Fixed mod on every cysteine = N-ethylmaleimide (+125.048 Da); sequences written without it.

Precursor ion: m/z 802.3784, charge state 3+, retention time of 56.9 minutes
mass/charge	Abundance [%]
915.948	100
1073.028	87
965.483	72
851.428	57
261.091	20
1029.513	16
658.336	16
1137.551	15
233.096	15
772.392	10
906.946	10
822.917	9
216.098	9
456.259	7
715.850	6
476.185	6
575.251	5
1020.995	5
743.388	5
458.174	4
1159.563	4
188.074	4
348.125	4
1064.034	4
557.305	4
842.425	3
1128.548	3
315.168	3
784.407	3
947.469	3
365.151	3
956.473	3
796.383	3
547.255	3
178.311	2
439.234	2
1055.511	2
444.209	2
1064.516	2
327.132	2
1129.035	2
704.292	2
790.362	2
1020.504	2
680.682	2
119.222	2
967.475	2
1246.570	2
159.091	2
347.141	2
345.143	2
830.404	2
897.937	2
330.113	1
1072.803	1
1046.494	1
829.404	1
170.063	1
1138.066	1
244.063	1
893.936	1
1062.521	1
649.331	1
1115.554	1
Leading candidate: MESQVEGTLDRPSTMWTPPSR [near certain]
Modifications: none | Elemental formula: C101H161N29O35S2 | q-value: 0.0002 | Measured neutral mass: 2404.113 Da | Stretches of unproven order: P12-M15, P18-R21
Marked peaks: 159.09 -> immonium W, 216.10 -> internal SQ, 233.10 -> a2, 261.09 -> b2, 315.17 -> internal SQV, 327.13 -> internal ESQ-H2O, 330.11 -> b3-H2O, 345.14 -> internal ESQ, 348.13 -> b3, 439.23 -> y4-NH3, 444.21 -> internal ESQV, 456.26 -> y4, 458.17 -> b4-H2O, 476.19 -> b4, 547.26 -> a5, 557.31 -> y5, 575.25 -> b5, 649.33 -> y11-H2O^2+, 658.34 -> y11^2+, 704.29 -> b6, 715.85 -> y12^2+, 743.39 -> y6, 772.39 -> y13^2+, 796.38 -> precursor-H2O^3+, 822.92 -> y14^2+, 842.43 -> y15-H2O^2+, 851.43 -> y15^2+, 906.95 -> y16-H2O^2+, 915.95 -> y16^2+, 956.47 -> y17-H2O^2+, 965.48 -> y17^2+, 1020.50 -> y18-H2O^2+, 1021.00 -> y18-NH3^2+, 1029.51 -> y18^2+, 1064.52 -> y19-NH3^2+, 1073.03 -> y19^2+, 1128.55 -> y20-H2O^2+, 1129.04 -> y20-NH3^2+, 1137.55 -> y20^2+, 1159.56 -> y10, 1246.57 -> b11

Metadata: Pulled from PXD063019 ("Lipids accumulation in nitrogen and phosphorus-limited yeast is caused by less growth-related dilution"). The study covers Yarrowia lipolytica and Rhodotorula toruloides. Sample details: strain: IFO0880; material: cells; method: label-free data-dependent acquisition, Orbitrap Fusion Lumos. The proteins underwent trypsin digestion. Fragmentation was done with HCD.